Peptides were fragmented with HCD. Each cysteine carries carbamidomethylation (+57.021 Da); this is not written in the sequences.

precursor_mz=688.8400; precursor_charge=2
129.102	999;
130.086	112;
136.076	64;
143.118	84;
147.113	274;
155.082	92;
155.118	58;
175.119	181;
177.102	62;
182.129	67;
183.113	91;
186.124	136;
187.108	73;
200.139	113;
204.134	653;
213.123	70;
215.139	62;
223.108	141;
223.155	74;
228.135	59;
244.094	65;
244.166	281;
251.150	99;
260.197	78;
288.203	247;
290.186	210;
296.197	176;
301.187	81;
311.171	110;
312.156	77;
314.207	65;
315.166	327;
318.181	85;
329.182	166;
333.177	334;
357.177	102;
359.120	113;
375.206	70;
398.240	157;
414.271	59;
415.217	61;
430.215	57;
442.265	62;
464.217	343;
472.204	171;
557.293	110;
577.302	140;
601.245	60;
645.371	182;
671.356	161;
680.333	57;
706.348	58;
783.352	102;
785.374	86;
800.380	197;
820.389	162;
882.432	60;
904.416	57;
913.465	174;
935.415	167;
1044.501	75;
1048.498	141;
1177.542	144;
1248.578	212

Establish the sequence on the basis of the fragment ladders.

Since the precursor at m/z 688.8400 has charge 2+, its neutral mass is 1375.665 Da.

y fragments, read from the C-terminus, starting with one water and one proton (19.018):
y1 147.113: +128.095 = K
y2 204.134: +57.021 = G
y3 333.177: +129.043 = E
y4 464.217: +131.040 = M
y5 577.302: +113.085 = L/I
y6 706.348: +129.046 = E
y7 820.389: +114.041 = N
y8 935.415: +115.026 = D
y9 1048.498: +113.083 = L/I
y10 1177.542: +129.044 = E
y11 1248.578: +71.036 = A
How far from the last y ion to MH+? 128.09 = K

Starting from a proton (1.007), the b series reads from the N-terminus:
b2 200.139: +199.132 = a gap (could be A + K, in either order)
b3 329.182: +129.043 = E
b4 442.265: +113.083 = L/I
b5 557.293: +115.028 = D
b7 800.380: +243.087 = a gap (could be D + Q, or E + N, or G + W, in either order)
b8 913.465: +113.085 = L/I
b9 1044.501: +131.036 = M
From the last b ion to the whole peptide (MH+, less water): 314.16 = a gap (could be K + W, in either order)

Match = KAELDNELMEGK, mass (calc.) = 1375.665 Da. Telling L from I takes more than these masses.

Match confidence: 99%
Peak labels:
m/z 129.102: y1-H2O
m/z 204.134: y2
m/z 464.217: y4
m/z 333.177: y3
m/z 315.166: y3-H2O
m/z 147.113: y1
m/z 1248.578: y11
m/z 800.380: b7
m/z 913.465: b8
m/z 472.204: int ELDN
m/z 935.415: y8
m/z 329.182: b3
m/z 820.389: y7
m/z 1177.542: y10
m/z 1048.498: y9
m/z 577.302: y5
m/z 186.124: y2-H2O
m/z 359.120: int DNE
m/z 200.139: b2
m/z 130.086: y1-NH3
m/z 557.293: b5
m/z 311.171: b3-H2O
m/z 357.177: int NEL
m/z 783.352: b7-NH3
m/z 183.113: b2-NH3
m/z 301.187: a3
m/z 312.156: b3-NH3
m/z 1044.501: b9
m/z 187.108: y2-NH3
m/z 182.129: b2-H2O
m/z 244.094: int NE
m/z 442.265: b4
m/z 414.271: a4
m/z 706.348: y6
m/z 680.333: precursor-NH3^2